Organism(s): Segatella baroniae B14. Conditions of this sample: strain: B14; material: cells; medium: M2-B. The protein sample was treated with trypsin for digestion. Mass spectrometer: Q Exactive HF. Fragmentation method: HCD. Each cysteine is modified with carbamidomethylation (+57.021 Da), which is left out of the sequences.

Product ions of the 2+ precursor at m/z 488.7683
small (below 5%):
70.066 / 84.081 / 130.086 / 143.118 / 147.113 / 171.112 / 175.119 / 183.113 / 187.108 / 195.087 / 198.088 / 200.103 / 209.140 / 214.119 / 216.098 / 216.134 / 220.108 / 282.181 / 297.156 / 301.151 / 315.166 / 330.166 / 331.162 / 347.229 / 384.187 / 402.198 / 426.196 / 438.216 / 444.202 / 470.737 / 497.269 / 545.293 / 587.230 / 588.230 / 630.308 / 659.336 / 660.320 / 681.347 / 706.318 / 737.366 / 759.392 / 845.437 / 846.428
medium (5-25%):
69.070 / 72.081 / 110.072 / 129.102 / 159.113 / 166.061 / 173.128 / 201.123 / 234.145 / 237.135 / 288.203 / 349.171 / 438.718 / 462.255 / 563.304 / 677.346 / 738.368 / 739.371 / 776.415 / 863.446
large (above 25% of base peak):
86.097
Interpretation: ISVNTLDSK
Probability correct: 0.99
Mods: none
Molecular formula: C41H73N11O16
Theoretical neutral mass: 975.5237 Da
Bonds covered: 8 of 8
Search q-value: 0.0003
Protein match: Uncharacterized protein (PBR_0808, D8E0I3)
Protein's organism: Segatella baroniae
Measured neutral mass: 975.522 Da
Fragment ions: 86.097 -> imm. L/I, 72.081 -> imm. V, 234.145 -> y2+, 863.446 -> y8+, 173.128 -> a2+, 677.346 -> y6+, 201.123 -> b2+, 776.415 -> y7+, 349.171 -> y3+, 563.304 -> y5+, 462.255 -> y4+, 159.113 -> internal SV-CO, 129.102 -> y1-H2O+, 660.320 -> y6-NH3+, 147.113 -> y1+, 216.098 -> internal NT, 282.181 -> b3-H2O+, 183.113 -> b2-H2O+, 84.081 -> imm. K-NH3, 402.198 -> internal SVNT, 187.108 -> internal SV, 659.336 -> y6-H2O+, 214.119 -> internal VN, 216.134 -> y2-H2O+, 315.166 -> internal VNT, 845.437 -> y8-H2O+, 301.151 -> internal SVN, 846.428 -> y8-NH3+, 497.269 -> b5-H2O+, 130.086 -> y1-NH3+, 330.166 -> internal TLD, 297.156 -> internal VNT-H2O, 331.162 -> y3-H2O+, 759.392 -> y7-NH3+, 198.088 -> internal NT-H2O, 545.293 -> y5-H2O+